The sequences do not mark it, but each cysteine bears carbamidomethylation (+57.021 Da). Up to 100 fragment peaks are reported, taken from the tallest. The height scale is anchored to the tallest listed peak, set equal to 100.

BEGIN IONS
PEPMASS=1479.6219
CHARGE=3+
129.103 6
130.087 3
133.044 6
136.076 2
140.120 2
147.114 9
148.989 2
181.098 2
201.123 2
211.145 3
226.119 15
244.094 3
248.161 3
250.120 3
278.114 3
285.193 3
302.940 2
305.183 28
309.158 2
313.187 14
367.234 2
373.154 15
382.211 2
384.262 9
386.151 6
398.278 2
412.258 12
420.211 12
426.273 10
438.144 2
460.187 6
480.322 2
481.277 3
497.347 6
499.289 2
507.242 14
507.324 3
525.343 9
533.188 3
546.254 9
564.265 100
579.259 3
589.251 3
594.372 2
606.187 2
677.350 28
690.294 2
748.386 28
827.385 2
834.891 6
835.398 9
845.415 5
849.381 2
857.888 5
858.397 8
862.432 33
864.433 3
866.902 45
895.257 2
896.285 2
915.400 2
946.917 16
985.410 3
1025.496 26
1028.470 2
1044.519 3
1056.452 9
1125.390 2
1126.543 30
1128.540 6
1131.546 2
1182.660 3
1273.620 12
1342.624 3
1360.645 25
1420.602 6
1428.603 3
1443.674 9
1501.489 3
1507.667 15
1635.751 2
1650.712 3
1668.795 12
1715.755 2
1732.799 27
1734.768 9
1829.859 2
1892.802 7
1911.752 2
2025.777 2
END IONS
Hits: {"VGVGVISGSCQSCESCDQDLENYCPQM[Oxidation]SFTYNAIGSDGTK": 0.99}
Molecular formula: C180H278N50O71S5
Monoisotopic mass: 4435.8284 Da
Precursor error: +3.5 ppm
Intensity explained: 82%
Bonds covered: 22 of 39
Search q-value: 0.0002
Source protein: Probable cinnamyl alcohol dehydrogenase 9 (CAD9, P42734)
Organism: Arabidopsis thaliana
Stretches of unproven order: V1-G4, S7-Q11, C13-S15, C16-Y23, Q26-M27
Fragment annotation: {"129.103": "a2", "130.087": "y1-NH3", "133.044": "imm C(cam)", "136.076": "imm Y", "147.114": "y1", "201.123": "IS internal", "226.119": "PQ internal", "244.094": "DQ internal", "248.161": "y2", "250.120": "NY-CO internal", "278.114": "NY internal", "285.193": "a4", "305.183": "y3", "313.187": "b4", "373.154": "PQM[Oxidation] internal", "384.262": "a5", "386.151": "CPQ internal", "412.258": "b5", "420.211": "y4", "438.144": "NYC internal", "460.187": "PQM[Oxidation]S internal", "497.347": "a6", "507.242": "y5", "525.343": "b6", "533.188": "CPQM[Oxidation] internal", "546.254": "y6-H2O", "564.265": "y6", "594.372": "b7-H2O", "677.350": "y7", "748.386": "y8", "845.415": "y9-NH3", "857.888": "y16-H2O²⁺", "858.397": "y16-NH3²⁺", "862.432": "y9", "866.902": "y16²⁺", "946.917": "y17²⁺", "1025.496": "y10", "1044.519": "b11", "1126.543": "y11", "1131.546": "b12", "1273.620": "y12", "1342.624": "y13-H2O", "1360.645": "y13", "1443.674": "y14-CH4SO", "1507.667": "b15", "1635.751": "y15", "1668.795": "y16-CH4SO", "1715.755": "y16-NH3", "1732.799": "y16"}

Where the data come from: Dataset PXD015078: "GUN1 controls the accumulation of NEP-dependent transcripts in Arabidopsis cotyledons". Sample organism: Arabidopsis thaliana. Digestion enzyme: trypsin. Spectra from Q Exactive.